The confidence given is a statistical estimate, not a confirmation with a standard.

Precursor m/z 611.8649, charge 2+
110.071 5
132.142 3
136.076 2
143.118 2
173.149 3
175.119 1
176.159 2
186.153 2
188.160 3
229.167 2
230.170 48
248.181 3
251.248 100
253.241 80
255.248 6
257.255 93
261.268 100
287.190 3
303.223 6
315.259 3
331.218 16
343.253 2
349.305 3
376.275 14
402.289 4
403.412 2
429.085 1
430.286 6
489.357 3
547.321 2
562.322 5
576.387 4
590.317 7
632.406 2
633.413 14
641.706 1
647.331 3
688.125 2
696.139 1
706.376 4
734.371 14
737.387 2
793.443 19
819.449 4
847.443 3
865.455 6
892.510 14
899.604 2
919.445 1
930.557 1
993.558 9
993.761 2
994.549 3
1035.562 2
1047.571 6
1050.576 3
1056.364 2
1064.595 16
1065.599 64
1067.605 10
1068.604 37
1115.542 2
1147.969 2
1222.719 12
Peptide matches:
1. [TMT6plex]-TVC[Carbamidomethyl]GSLK[TMT6plex] [0.99]
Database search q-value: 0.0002
Observed mass: 1221.715 Da
Residues whose order the peaks leave open: none
Annotated peaks: 230.170 -> tag ion, 303.223 -> a_1, 331.218 -> b_1, 376.275 -> y_1, 402.289 -> a_2, 430.286 -> b_2, 489.357 -> y_2, 562.322 -> a_3, 576.387 -> y_3, 590.317 -> b_3, 633.413 -> y_4, 647.331 -> b_4, 706.376 -> a_5, 734.371 -> b_5, 793.443 -> y_5, 892.510 -> y_6, 1222.719 -> parent

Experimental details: Organism of origin: Mytilus galloprovincialis. The sample: run type: fraction series; material: gills; mixed conditions: control, solvent control (acetone) and TDCPP 10 µg/L at 7 and 28 days; extract: high pH reversed-phase peptide fraction; fraction: fraction 6. For digestion, trypsin was used. The spectra were recorded on LTQ Orbitrap Elite.